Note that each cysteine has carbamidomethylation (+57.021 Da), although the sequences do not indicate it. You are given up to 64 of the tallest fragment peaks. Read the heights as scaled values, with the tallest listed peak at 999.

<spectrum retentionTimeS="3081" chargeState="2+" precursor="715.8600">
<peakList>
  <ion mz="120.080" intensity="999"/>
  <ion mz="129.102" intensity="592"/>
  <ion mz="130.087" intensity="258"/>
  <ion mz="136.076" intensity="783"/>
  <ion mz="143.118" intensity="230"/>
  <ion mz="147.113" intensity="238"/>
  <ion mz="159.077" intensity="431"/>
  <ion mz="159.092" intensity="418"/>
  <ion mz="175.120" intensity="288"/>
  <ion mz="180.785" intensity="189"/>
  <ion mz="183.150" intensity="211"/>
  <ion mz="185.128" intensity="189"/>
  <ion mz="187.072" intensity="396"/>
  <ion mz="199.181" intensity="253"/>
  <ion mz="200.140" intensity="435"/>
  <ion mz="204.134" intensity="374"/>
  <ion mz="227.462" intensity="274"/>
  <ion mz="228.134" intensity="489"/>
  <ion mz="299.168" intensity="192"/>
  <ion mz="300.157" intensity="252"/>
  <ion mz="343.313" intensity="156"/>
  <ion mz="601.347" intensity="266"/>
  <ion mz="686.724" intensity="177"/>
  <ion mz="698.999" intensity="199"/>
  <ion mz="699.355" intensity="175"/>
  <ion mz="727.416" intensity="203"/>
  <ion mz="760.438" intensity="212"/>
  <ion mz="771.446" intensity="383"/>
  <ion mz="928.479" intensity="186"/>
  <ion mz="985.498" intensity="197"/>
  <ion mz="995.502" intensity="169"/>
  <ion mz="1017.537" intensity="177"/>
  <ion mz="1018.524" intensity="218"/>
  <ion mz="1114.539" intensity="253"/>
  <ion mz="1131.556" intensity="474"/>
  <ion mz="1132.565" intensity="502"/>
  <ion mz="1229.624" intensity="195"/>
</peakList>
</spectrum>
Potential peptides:
1. DAINDMGLHFLGK [99%]
Modifications: none
Theoretical neutral mass: 1429.7024 Da
Precursor error: +2.1 ppm
Share of listed intensity explained: 48%
Bonds covered: 7 of 12
Order taken from the database: D1-A2, D5-M6, G7-L8, H9-L11
Matched peaks: 120.080 = immonium F; 129.102 = y1-H2O; 130.087 = y1-NH3; 147.113 = y1; 159.077 = a2; 187.072 = b2; 204.134 = y2; 300.157 = b3; 601.347 = y5; 771.446 = y7; 1017.537 = y9; 1114.539 = y10-NH3; 1131.556 = y10; 1132.565 = y10 isotope

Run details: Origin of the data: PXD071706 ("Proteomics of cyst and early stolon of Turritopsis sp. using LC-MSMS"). The protease used was trypsin. The peptide ions were fragmented by HCD; the mass spectrometer was LTQ Orbitrap.